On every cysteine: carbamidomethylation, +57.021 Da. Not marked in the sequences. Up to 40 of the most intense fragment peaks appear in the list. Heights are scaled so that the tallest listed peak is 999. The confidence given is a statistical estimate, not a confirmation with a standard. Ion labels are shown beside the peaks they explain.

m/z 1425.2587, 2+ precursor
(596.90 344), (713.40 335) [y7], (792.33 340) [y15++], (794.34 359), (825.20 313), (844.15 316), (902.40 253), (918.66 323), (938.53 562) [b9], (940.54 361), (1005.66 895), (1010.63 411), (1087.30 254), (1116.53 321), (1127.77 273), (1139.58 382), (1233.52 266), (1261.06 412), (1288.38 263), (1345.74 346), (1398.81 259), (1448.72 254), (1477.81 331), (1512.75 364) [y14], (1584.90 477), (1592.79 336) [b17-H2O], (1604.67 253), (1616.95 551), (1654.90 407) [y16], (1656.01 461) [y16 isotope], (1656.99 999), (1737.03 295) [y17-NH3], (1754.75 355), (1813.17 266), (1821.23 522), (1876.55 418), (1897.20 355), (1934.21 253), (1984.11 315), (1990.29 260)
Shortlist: {"[Gln->pyro-Glu]-QVSADLLDLSAVAADASHYLLTPGALVR": "90%"}
Mods: cyclisation to pyroglutamate on the N-terminus
Mass error: +2.0 ppm
Share of listed intensity explained: 21%
Cleavages seen: 5 of 27
Measured neutral mass: 2848.503 Da
Order taken from the database: Q1-L9, S10-V12, D15-L21, T22-R28

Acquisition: This one is from Cutibacterium granulosum DSM 20700. The peptides come from proteins digested with trypsin. Data were collected with CID fragmentation on Orbitrap Fusion Lumos. Fragment masses are of low resolution, good to about 0.5 m/z.